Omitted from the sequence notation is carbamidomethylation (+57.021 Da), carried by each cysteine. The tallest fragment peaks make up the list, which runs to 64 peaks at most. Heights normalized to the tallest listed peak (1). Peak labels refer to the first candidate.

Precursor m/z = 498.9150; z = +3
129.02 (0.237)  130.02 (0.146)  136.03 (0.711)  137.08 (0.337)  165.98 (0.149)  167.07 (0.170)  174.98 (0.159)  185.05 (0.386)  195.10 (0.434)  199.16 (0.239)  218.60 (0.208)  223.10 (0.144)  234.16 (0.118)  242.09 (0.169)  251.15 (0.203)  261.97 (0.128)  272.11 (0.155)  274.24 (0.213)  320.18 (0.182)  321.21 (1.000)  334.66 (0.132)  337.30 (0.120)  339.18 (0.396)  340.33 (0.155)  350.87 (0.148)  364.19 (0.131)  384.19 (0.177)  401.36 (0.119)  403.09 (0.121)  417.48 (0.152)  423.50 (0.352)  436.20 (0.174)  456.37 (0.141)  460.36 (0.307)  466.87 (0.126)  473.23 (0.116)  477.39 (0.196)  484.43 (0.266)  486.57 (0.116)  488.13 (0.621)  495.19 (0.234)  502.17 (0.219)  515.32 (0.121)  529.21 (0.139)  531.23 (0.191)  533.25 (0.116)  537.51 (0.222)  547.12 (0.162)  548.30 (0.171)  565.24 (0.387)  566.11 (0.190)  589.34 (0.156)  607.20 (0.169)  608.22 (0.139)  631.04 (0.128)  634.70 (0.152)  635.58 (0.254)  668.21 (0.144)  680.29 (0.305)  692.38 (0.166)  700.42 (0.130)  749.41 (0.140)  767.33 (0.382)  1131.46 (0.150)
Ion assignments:
- Y immonium, 136.03
- y(1)-H2O+, 167.07
- y(1)+, 185.05
- a(2)+, 199.16
- y(3)++, 218.60
- y(2)+, 321.21
- b(3)+, 364.19
- y(6)++, 384.19
- y(11)+++, 423.50
- y(3)+, 436.20
- y(4)+ or b(6)+, 565.24
- y(11)++, 634.70
- y(5)+, 680.29
- y(6)+, 767.33
- y(10)+, 1131.46
Candidates: {"IIHGSGYSDEDK[Label:13C(6)15N(2)]R[Label:13C(6)15N(4)]": "99%"}
Formula: C50[13C]12H97N13[15N]6O23
Calculated mass: 1493.7229 Da
Mass error: +0.2 ppm
Bonds covered: 7 of 12

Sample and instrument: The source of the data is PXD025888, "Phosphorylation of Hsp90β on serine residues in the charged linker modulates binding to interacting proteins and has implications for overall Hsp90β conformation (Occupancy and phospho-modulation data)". Species sampled: Homo sapiens. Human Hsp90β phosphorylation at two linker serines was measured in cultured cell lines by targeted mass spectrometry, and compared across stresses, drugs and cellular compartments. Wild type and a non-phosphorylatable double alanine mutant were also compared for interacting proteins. Instrument of acquisition: Orbitrap Fusion. MS2 resolution: low (0.5 m/z tolerance).